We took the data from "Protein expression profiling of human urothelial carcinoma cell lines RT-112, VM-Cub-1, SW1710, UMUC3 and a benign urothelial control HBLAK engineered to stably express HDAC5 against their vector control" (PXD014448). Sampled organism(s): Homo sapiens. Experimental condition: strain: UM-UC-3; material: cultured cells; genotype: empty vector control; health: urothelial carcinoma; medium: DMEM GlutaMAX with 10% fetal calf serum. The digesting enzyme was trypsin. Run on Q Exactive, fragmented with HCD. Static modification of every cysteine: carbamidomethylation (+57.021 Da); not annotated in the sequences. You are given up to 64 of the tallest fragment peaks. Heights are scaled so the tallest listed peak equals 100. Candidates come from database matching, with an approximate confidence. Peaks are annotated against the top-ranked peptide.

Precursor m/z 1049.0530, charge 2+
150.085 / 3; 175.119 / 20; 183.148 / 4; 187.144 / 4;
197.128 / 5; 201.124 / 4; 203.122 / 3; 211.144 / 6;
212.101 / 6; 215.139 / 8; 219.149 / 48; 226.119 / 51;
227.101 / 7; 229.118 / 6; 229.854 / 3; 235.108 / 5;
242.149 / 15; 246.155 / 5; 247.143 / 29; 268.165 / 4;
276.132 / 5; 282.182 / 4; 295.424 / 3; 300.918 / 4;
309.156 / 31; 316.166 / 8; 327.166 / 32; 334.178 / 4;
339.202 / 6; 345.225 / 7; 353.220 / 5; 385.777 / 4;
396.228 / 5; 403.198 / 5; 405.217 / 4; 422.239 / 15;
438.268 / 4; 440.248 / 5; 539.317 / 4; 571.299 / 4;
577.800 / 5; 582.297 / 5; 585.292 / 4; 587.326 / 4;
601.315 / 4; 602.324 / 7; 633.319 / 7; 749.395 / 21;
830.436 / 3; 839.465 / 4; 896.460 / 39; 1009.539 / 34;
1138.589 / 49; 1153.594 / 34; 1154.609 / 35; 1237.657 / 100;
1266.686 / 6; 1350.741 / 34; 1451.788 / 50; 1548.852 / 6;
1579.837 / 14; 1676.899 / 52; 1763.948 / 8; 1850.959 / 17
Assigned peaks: y1 (175.119); internal-TI-CO (187.144); internal-TI-H2O (197.128); internal-VE-CO (201.124); internal-TI (215.139); a2 (219.149); internal-PQ (226.119); internal-VE (229.118); y2 (246.155); b2 (247.143); internal-FQ (276.132); internal-PQT-H2O (309.156); b3-H2O (316.166); internal-PQT (327.166); b3 (334.178); y3 (345.225); b4-H2O (403.198); internal-PQTI (440.248); internal-PQTIV (539.317); y5-NH3 (585.292); y5 (602.324); y6 (749.395); y14-NH3²⁺ (830.436); y7 (896.460); y8 (1009.539); y9 (1138.589); y10 (1237.657); y11 (1350.741); y12 (1451.788); y13 (1579.837); y14 (1676.899); y15 (1763.948); y16 (1850.959)
Possible identities:
1. FVSSPQTIVELFFQEVAR	0.99
Monoisotopic mass: 2096.0942 Da; Precursor error: -1.3 ppm; Intensity explained: 76%; Bonds covered: 15 of 17; Precursor neutral mass: 2096.091 Da